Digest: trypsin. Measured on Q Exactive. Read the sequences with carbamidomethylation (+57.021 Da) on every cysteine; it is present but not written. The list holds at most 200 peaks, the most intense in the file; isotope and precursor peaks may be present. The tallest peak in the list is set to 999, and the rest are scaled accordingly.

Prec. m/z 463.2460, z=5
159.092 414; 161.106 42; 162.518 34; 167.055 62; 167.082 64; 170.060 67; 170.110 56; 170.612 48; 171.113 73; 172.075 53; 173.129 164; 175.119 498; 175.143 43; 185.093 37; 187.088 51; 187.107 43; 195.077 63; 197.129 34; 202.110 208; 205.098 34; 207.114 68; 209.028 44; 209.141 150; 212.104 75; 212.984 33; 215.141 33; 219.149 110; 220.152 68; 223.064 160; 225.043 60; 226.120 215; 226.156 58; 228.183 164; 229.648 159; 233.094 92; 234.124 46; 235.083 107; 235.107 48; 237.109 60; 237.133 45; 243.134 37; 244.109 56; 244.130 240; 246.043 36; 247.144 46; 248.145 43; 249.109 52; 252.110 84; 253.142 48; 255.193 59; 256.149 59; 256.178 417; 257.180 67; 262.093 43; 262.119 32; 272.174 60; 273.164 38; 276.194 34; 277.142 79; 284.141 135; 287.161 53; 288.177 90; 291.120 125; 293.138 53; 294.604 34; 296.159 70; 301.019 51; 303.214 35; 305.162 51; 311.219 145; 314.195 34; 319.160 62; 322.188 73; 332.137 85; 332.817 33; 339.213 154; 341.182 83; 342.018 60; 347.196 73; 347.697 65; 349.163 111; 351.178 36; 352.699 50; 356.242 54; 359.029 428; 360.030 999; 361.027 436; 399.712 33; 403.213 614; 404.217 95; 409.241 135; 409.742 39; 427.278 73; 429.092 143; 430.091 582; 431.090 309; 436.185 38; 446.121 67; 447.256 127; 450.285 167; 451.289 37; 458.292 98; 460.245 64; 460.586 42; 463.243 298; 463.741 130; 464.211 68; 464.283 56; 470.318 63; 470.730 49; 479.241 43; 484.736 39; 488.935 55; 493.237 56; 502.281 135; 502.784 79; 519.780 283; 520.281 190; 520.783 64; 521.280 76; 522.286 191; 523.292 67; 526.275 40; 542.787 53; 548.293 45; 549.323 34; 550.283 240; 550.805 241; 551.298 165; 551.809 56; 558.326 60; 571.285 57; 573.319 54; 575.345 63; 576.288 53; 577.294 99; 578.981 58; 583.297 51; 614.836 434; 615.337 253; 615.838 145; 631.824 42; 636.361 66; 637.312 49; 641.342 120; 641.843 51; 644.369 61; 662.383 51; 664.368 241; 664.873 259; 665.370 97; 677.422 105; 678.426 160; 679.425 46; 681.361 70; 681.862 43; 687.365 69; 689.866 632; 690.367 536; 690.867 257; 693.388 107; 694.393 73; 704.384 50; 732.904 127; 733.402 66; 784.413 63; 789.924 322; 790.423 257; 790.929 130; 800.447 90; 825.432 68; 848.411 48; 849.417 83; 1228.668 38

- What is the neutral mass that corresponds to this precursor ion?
  The expression (m/z − 1.00728) × 5 evaluates to 2311.194 Da.

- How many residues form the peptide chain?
  The peptide is 19 residues long.

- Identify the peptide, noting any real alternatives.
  {"RVM(ox)FSPNHVGAPWLEMIRR": "confident, 99%"}

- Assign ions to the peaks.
  403.21 [b3] | 175.12 [y1] | 614.84 [y10^2] | 256.18 [b2] | 159.09 [Imm-W] | 789.92 [y13^2] | 463.24 [parent^5] | 664.87 [y11^2+i] | 790.42 [y13^2+i] | 615.34 [y10^2+i] | 664.37 [y11^2] | 550.81 [y8^2] | 550.28 [b4] | 226.12 [internal GAP] | 202.11 [b3^2] | 522.29 [a4] | 228.18 [a2] | 339.21 [b3-CH4SO] | 615.84 [y10^2+2i] | 409.24 [y6^2] | 502.28 [y7^2] | 790.93 [y13^2+2i] | 732.90 [y12^2] | 349.16 [internal PNH] | 665.37 [y11^2+2i] | 404.22 [b3+i] | 288.18 [y4^2] | 800.45 [y6-NH3] | 502.78 [y7^2+i] | 427.28 [y3-NH3] | 687.37 [y5-NH3] | 523.29 [a4+i] | 257.18 [b2+i] | 733.40 [y12^2+i] | 784.41 [b7-CH4SO] | 575.35 [y4] | 319.16 [b5^2] | 558.33 [y4-NH3] | 571.29 [b10^2] | 493.24 [b8^2] | 488.94 [y12^3] | 573.32 [b5-CH4SO] | 576.29 [internal PNHVGA] | 704.38 [y5] | 352.70 [y5^2] | 637.31 [b5] | 848.41 [b7] | 409.74 [y6^2+i] | 1228.67 [y10] | 273.16 [y6^3] | 351.18 [internal NHV] | 314.20 [y2-NH3]

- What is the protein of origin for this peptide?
  Plastocyanin-like domain-containing protein (NITMOv2_3660, A0A0K2GHG0), residues 685 to 703.

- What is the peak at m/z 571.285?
  m/z: 571.285 | Ion: b10^2 | Description: the first 10 residues (RVMFSPNHVG), charge 2+

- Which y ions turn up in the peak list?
  y1, y4, y5, y6, y7, y8, y10, y11, y12 and y13.